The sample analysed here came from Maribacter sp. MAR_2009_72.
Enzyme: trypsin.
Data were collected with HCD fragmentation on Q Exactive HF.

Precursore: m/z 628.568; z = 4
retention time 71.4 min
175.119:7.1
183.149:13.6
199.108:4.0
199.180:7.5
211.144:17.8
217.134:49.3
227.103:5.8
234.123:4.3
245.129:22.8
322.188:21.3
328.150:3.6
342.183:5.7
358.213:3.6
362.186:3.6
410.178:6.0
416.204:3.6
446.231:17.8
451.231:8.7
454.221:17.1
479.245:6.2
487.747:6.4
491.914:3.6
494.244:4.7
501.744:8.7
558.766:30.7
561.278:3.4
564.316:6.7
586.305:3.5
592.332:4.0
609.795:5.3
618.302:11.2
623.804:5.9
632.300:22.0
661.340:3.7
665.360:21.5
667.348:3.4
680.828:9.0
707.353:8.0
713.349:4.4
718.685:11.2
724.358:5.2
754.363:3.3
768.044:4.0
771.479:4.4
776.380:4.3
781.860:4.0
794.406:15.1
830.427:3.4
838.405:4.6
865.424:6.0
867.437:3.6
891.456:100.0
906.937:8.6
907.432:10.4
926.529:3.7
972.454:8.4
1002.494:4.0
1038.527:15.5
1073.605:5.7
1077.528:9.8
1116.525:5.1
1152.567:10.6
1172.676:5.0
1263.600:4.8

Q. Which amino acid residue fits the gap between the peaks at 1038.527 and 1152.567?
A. A residue mass of 114.043, that of asparagine (N), matches the observed gap of 114.040.

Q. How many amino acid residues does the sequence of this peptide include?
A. Residue count: 21.

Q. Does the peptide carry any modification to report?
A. Modifications to report: none.

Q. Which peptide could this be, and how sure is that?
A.
1) IPFPLMHIDTGHNFPETIEFR | secure, 99%

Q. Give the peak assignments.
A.
m/z 175.119: y(1)
m/z 183.149: a(2)
m/z 199.108: int(PE-CO)
m/z 211.144: b(2)
m/z 217.134: int(PF-CO)
m/z 227.103: int(PE)
m/z 245.129: int(PF)
m/z 322.188: y(2)
m/z 328.150: int(PET)
m/z 342.183: int(PFP)
m/z 358.213: b(3)
m/z 410.178: int(TGHN)
m/z 446.231: y(7)^2
m/z 451.231: y(3)
m/z 479.245: int(PLMH)
m/z 491.914: b(13)^3
m/z 564.316: y(4)
m/z 586.305: int(PFPLM)
m/z 592.332: int(PLMHI)
m/z 665.360: y(5)
m/z 707.353: int(PLMHID)
m/z 718.685: y(18)^3
m/z 724.358: y(12)^2
m/z 781.860: y(13)^2
m/z 794.406: y(6)
m/z 838.405: y(14)^2
m/z 891.456: y(7)
m/z 906.937: y(15)^2
m/z 907.432: y(15)^2 M+1
m/z 972.454: y(16)^2
m/z 1038.527: y(8)
m/z 1077.528: y(18)^2
m/z 1152.567: y(9)

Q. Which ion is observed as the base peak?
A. The peak at m/z 891.456 is y(7): the last 7 residues (PETIEFR), charge 1+.

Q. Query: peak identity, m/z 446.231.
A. m/z 446.231 is labelled y(7)^2, which refers to the last 7 residues (PETIEFR), charge 2+.

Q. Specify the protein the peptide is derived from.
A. Sulfate adenylyltransferase subunit 2 (SAMN05192540_0400, A0A1H4JIV1, Maribacter dokdonensis), residues 70 to 90 (other genes whose proteins hold it: 1).